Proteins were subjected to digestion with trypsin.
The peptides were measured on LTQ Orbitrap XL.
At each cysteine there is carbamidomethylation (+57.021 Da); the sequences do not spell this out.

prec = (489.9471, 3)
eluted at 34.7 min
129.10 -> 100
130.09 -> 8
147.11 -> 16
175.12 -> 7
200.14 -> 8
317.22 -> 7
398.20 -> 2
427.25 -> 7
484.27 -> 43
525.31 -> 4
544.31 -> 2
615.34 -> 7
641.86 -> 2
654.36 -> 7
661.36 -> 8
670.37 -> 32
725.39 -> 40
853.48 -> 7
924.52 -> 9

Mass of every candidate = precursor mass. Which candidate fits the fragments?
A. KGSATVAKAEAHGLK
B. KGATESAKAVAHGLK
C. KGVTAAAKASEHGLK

Option A, KGSATVAKAEAHGLK. For the b and y ions, the match counts are 13 for A, 6 for B and 5 for C.

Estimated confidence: high
What each peak is: 129.10 y1-H2O, 130.09 y1-NH3, 147.11 y1, 200.14 internal AK, 317.22 y3, 427.25 y8++, 484.27 precursor-NH3+++, 525.31 y5, 544.31 b6, 615.34 b7, 641.86 y13++, 654.36 y6, 661.36 b14++, 670.37 y14++, 725.39 y7, 853.48 y8, 924.52 y9